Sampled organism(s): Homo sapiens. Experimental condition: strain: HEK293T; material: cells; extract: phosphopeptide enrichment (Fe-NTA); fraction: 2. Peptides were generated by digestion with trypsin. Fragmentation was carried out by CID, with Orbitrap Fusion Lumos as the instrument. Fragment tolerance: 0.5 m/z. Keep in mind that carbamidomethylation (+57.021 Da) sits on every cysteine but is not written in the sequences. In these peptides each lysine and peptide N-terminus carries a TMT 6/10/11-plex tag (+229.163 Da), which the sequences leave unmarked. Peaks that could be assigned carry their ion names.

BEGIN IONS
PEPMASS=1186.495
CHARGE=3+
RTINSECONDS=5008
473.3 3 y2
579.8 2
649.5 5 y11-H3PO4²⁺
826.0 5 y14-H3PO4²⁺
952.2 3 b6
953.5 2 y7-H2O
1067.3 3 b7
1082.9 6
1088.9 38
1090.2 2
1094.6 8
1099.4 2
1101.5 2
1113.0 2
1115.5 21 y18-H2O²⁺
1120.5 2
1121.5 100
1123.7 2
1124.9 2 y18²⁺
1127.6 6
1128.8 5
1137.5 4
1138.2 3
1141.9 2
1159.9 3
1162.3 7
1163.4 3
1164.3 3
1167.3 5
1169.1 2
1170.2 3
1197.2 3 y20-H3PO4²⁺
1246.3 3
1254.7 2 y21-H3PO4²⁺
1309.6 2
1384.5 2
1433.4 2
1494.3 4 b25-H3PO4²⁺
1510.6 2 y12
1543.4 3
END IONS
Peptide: IHDLEDDLEMS(+79.97)SDAS(+79.97)DAS(+79.97)GEEGGRVPK (possible, 40%); IHDLEDDLEMSS(+79.97)DAS(+79.97)DAS(+79.97)GEEGGRVPK (unlikely, 35%); IHDLEDDLEMS(+79.97)S(+79.97)DASDAS(+79.97)GEEGGRVPK (unlikely, 10%); something unlisted (unlikely, 15%)
Protein: General transcription factor IIF subunit 1 (GTF2F1, P35269)